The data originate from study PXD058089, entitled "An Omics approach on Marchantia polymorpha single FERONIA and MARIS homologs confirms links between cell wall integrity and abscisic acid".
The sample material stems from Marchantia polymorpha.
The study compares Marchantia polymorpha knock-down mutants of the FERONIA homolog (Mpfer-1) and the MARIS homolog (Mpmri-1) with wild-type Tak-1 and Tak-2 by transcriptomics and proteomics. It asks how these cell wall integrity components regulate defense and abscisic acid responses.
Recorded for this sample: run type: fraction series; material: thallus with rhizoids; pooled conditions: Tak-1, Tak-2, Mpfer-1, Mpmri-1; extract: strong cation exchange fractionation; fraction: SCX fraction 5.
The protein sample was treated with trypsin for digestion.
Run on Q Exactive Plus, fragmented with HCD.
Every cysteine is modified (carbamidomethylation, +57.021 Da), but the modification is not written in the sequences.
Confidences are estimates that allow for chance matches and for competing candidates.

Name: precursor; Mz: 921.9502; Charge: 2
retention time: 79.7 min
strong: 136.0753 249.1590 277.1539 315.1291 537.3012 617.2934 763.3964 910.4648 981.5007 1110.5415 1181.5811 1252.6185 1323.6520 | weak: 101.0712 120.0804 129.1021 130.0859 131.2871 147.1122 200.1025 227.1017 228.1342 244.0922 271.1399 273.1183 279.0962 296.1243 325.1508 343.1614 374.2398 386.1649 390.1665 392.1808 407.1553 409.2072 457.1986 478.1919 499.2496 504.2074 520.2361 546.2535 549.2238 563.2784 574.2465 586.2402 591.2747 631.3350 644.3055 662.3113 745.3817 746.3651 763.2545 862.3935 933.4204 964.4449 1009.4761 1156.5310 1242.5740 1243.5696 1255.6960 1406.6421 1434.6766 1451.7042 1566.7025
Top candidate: LYDQAAAEAFPEYNLK [0.99]
Mods: none
Calculated mass: 1841.8836 Da
Explained intensity: 87%
Backbone bonds with an ion: 12 of 15
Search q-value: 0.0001
Matched peaks: 147.1122 -> y1, 374.2398 -> y3, 537.3012 -> y4, 763.3964 -> y6, 910.4648 -> y7, 981.5007 -> y8, 1110.5415 -> y9, 1181.5811 -> y10, 1252.6185 -> y11, 1323.6520 -> y12, 1451.7042 -> y13, 277.1539 -> b2, 392.1808 -> b3, 520.2361 -> b4, 591.2747 -> b5, 662.3113 -> b6, 862.3935 -> b8, 933.4204 -> b9, 129.1021 -> y1-H2O, 130.0859 -> y1-NH3, 745.3817 -> y6-H2O, 746.3651 -> y6-NH3, 1434.6766 -> y13-NH3, 574.2465 -> b5-NH3, 644.3055 -> b6-H2O, 249.1590 -> a2, 563.2784 -> a5, 200.1025 -> QA internal, 227.1017 -> PE internal, 228.1342 -> NL internal, 244.0922 -> DQ internal, 271.1399 -> QAA internal, 279.0962 -> YD internal, 315.1291 -> DQA internal, 343.1614 -> AAAE internal, 386.1649 -> DQAA internal, 390.1665 -> PEY internal, 407.1553 -> YDQ internal, 478.1919 -> YDQA internal, 504.2074 -> PEYN internal, 617.2934 -> PEYNL internal, 101.0712 -> imm(Q), 120.0804 -> imm(F), 136.0753 -> imm(Y)